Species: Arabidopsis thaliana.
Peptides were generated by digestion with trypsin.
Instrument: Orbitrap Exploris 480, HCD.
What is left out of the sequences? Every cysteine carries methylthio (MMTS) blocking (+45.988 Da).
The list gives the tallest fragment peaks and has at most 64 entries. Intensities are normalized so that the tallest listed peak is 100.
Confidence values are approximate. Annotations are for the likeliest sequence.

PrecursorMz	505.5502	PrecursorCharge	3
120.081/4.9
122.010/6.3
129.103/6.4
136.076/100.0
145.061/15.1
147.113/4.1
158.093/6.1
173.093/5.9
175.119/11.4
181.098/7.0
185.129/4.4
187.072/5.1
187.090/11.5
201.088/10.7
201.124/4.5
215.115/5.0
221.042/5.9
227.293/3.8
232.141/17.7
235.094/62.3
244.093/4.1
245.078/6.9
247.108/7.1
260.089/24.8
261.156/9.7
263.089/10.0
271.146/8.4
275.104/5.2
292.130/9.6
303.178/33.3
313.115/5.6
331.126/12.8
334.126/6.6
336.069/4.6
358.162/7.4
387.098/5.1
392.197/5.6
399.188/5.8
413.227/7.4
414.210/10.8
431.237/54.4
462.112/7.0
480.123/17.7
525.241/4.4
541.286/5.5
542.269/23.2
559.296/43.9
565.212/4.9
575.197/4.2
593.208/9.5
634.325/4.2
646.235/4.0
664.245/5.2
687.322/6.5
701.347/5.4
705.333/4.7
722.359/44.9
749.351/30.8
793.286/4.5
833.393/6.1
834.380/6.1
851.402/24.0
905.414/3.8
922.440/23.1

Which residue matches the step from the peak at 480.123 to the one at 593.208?
That is a gap of 113.085, so it matches leucine or isoleucine (L/I) (residue mass 113.084).

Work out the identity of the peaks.
175.12 = y1 +R, 232.14 = y2 +G, 303.18 = y3 +A, 431.24 = y4 +Q, 559.30 = y5 +Q, 722.36 = y6 +Y, 851.40 = y7 +E, 922.44 = y8 +A, 145.06 = b2 +SG, 260.09 = b3 +D, 331.13 = b4 +A, 480.12 = b5 +C, 593.21 = b6 +I, 664.25 = b7 +A, 793.29 = b8 +E, 158.09 = y1-NH3, 215.12 = y2-NH3, 413.23 = y4-H2O, 414.21 = y4-NH3, 542.27 = y5-NH3, 705.33 = y6-NH3, 833.39 = y7-H2O, 834.38 = y7-NH3, 905.41 = y8-NH3, 313.12 = b4-H2O, 462.11 = b5-H2O, 575.20 = b6-H2O, 646.24 = b7-H2O, 565.21 = a6, 173.09 = int(AE-CO), 185.13 = int(IA), 187.07 = int(DA), 201.09 = int(AE), 221.04 = int(AC), 235.09 = int(CI-CO), 244.09 = int(GDA), 263.09 = int(CI), 292.13 = int(YQ), 334.13 = int(ACI), 336.07 = int(DAC), 136.08 = imm. Y

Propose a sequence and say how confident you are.
SGDACIAEYQQAGR
Conf.: 0.99
Other possibilities: none close

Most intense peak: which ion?
What appears at m/z 136.076 is imm. Y, namely the immonium ion of tyrosine.

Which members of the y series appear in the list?
y1, y2, y3, y4, y5, y6, y7 and y8.

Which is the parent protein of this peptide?
Bifunctional ligase/repressor BirA (birA, P06709, Escherichia coli), residues 103 to 116.